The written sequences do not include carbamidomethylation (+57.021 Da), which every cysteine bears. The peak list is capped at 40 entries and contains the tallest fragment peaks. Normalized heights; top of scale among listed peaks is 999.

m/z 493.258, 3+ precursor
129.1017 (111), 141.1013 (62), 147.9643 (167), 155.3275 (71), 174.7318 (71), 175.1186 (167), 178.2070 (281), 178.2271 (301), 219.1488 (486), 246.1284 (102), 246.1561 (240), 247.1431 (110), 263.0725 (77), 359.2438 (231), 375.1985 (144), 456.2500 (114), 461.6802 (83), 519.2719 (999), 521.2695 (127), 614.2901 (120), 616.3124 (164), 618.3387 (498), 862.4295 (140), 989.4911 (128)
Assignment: FVK(gg)QDQVCIAR 99%
PTMs: a diglycine remnant of ubiquitin on K3
Theoretical neutral mass: 1476.7507 Da
Matched intensity: 63%
Annotated peaks: y1 at 175.12, a2 at 219.15, y2 at 246.16, b2 at 247.14, y3 at 359.24, y4 at 519.27, internal-K(gg)QDQ at 614.29, y9^2 at 616.31, y5 at 618.34, y8 at 989.49

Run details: Organism(s): Homo sapiens. Proteolytic enzyme: trypsin. Spectra were recorded on Orbitrap Fusion Lumos using HCD fragmentation.